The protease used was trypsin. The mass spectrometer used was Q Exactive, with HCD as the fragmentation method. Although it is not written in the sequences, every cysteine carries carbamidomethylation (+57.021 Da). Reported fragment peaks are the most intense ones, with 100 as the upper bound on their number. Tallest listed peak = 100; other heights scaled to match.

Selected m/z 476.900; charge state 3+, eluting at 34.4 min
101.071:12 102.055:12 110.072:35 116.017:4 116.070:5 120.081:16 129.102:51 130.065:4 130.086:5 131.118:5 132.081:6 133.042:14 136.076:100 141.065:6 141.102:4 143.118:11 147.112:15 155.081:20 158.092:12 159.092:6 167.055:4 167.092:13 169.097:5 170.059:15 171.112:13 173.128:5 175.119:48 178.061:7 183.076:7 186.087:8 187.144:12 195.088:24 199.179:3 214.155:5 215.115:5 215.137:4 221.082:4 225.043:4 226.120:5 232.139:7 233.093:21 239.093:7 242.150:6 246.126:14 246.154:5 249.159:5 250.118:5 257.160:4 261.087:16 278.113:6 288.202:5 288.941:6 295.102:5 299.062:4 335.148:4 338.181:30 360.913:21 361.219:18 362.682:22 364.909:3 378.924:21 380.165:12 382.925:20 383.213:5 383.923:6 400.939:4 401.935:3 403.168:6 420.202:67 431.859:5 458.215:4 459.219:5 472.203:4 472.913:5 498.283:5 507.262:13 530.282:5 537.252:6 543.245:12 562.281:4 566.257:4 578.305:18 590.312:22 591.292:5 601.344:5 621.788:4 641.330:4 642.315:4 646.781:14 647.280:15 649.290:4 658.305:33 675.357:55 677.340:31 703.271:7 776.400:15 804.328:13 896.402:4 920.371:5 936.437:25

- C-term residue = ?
  Arginine, i.e. R.

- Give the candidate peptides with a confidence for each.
  IGQGHCVSGIGMGR
ID confidence: high

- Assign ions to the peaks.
  immonium Q	101.071
immonium H	110.072
immonium C(cam)	133.042
a2	143.118
y1-NH3	158.092
b2	171.112
y1	175.119
y2-NH3	215.115
y2	232.139
b4-H2O	338.181
int. GQGH	380.165
y4	420.202
y10 2+	537.252
y6	590.312
y13-H2O 2+	649.290
y13 2+	658.305
y7	677.340
y8	776.400
b9	896.402
y9	936.437